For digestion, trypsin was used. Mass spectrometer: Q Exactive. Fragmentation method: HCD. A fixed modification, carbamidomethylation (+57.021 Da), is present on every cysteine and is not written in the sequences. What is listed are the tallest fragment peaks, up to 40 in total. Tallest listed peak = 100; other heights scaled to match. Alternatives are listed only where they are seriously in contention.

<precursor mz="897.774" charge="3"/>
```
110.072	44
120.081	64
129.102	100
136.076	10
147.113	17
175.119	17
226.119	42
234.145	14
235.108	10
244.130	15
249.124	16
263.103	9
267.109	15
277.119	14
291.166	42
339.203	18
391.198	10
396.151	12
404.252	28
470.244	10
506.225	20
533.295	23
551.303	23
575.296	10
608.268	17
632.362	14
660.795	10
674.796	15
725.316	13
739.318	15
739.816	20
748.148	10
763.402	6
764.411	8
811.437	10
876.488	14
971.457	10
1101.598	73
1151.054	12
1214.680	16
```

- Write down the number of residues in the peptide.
  24 residues long.

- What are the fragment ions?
  147.113  y1 +K
234.145  y2 +S
291.166  y3 +G
404.252  y4 +I
533.295  y5 +E
632.362  y6 +V
763.402  y7 +M
876.488  y8 +L
1101.598  y10 +PQ
551.303  y10 2+
1214.680  y11 +L
1151.054  y21 2+
263.103  b2 +FD
391.198  b3 +K
506.225  b4 +D
674.796  b12 2+
739.318  b13 2+ +E
129.102  y1-H2O
235.108  a2
226.119  int. PQ
244.130  int. DK
267.109  int. EH
339.203  int. LPQ
396.151  int. EHE
470.244  int. PQLM
110.072  H immonium
120.081  F immonium
739.816  b13 2+ 13C

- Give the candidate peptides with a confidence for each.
  FDKDGSGFIDEHELPQLMVEIGSK (prob. 99%)

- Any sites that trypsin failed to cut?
  1 left uncut: after K3.

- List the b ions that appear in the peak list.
  b2, b3, b4, b12 and b13.